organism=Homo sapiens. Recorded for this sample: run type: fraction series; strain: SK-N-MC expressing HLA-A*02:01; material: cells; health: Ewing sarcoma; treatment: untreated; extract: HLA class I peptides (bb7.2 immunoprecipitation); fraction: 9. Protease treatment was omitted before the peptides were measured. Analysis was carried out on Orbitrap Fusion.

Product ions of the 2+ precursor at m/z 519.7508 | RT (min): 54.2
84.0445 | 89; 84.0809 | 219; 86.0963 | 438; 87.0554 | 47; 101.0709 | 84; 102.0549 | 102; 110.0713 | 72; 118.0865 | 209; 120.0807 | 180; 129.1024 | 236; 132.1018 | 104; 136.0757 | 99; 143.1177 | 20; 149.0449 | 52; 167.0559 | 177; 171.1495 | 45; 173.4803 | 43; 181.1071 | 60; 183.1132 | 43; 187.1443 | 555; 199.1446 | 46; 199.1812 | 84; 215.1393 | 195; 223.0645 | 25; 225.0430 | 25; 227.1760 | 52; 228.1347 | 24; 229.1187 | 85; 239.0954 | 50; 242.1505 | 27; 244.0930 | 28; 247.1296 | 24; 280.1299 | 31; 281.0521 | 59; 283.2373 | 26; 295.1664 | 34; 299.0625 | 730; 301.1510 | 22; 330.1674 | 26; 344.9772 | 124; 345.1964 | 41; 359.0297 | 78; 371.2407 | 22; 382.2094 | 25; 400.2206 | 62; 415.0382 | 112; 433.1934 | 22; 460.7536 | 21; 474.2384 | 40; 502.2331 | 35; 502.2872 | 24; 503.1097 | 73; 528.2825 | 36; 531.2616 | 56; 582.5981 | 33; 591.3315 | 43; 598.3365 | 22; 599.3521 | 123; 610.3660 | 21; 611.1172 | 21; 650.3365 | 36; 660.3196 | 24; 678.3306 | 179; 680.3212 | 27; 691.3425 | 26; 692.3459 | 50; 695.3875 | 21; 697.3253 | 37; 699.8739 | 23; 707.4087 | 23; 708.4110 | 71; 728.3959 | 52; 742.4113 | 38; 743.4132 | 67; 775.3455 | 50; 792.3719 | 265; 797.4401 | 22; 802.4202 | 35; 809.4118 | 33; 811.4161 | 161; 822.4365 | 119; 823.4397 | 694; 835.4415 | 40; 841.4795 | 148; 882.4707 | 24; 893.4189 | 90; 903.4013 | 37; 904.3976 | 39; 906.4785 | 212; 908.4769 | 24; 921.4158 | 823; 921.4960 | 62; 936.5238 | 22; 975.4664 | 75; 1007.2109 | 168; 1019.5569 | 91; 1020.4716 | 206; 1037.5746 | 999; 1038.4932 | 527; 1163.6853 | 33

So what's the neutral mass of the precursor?
Using (m/z − 1.00728) × 2, the mass is 1037.487 Da.

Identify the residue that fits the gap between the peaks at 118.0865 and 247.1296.
That is a gap of 129.0431, so it matches glutamate (E) (residue mass 129.0426).

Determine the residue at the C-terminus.
Valine (V)

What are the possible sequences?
{"KLCEGFNEV": "99%"}

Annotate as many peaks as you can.
118.0865 (y1+); 247.1296 (y2+); 345.1964 (b3+); 474.2384 (b4+); 531.2616 (b5+); 678.3306 (b6+); 792.3719 (b7+); 921.4158 (b8+); 229.1187 (y2-H2O+); 660.3196 (b6-H2O+); 775.3455 (b7-NH3+); 903.4013 (b8-H2O+); 904.3976 (b8-NH3+); 650.3365 (a6+); 893.4189 (a8+); 1038.4932 (p+); 84.0445 (imm E-H2O); 84.0809 (imm K-NH3); 86.0963 (imm L/I); 87.0554 (imm N); 102.0549 (imm E); 120.0807 (imm F)
Probable second peptide in the scan: TLDGKVQYL/2 at m/z 518.79, with 132.1018 (y1+); 215.1393 (b2+); 295.1664 (y2+); 330.1674 (b3+); 707.4087 (y6+); 742.4113 (b7+); 822.4365 (y7+)